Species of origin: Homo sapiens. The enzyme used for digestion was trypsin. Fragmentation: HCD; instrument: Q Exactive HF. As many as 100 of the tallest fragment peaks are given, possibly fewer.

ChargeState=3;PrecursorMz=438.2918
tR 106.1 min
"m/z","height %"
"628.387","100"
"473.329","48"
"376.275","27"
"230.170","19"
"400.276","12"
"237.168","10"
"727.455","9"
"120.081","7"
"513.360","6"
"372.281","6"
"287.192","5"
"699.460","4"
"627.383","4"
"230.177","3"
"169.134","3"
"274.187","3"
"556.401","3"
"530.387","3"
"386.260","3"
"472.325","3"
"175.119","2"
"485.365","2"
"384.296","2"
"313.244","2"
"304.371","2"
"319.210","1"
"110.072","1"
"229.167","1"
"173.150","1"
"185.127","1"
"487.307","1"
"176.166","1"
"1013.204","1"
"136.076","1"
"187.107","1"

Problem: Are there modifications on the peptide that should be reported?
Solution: Yes. To be listed: a TMT 6/10/11-plex tag on the N-terminus and a TMT 6/10/11-plex tag on K8.

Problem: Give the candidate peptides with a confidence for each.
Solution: [+229.1629]-GLLDVLPK[+229.1629]
Match probability: 99%

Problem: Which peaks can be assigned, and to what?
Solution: 628.387 [b4], 473.329 [y2], 376.275 [y1], 230.170 [whole tag], 400.276 [b2], 237.168 [y2^2+], 727.455 [b5], 513.360 [b3], 372.281 [a2], 287.192 [b1], 699.460 [a5], 485.365 [a3]

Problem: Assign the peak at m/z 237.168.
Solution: The identity of the m/z 237.168 peak is y2^2+: the last 2 residues (PK), charge 2+.

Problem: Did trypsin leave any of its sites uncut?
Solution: None present.

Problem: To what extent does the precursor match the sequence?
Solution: The expected m/z is 438.2917, making the error +0.3 ppm.